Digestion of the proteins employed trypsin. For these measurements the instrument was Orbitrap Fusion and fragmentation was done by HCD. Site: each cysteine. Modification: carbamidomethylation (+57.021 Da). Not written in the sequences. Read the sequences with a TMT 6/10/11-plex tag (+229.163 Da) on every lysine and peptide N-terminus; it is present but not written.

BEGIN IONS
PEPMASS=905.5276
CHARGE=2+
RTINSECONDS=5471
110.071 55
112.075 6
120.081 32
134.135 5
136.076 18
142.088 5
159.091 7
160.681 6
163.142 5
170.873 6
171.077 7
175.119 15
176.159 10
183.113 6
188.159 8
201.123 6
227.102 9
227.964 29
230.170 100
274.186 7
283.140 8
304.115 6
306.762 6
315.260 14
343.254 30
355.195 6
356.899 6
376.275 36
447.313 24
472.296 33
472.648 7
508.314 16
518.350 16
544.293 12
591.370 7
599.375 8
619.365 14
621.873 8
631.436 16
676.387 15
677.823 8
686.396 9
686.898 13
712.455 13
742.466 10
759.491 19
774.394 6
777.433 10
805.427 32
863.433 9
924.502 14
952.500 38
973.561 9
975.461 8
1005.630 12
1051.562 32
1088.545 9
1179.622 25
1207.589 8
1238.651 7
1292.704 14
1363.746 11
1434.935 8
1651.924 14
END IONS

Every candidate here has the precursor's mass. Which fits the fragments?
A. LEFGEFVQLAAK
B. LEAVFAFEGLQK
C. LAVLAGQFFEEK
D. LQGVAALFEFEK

Which one? A, LEFGEFVQLAAK. Matched b and y ions: 16 for A, 3 for B, 2 for C and 2 for D.

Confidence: secure, 99%
Peak assignments: Imm-F (120.081); whole tag (230.170); a1 (315.260); b1 (343.254); y1 (376.275); y2 (447.313); b2 (472.296); y3 (518.350); a3 (591.370); b3 (619.365); y4 (631.436); b4 (676.387); y5-NH3 (742.466); y5 (759.491); a5 (777.433); b5 (805.427); a6 (924.502); b6 (952.500); y7 (1005.630); b7 (1051.562); b8 (1179.622); b9 (1292.704); b10 (1363.746)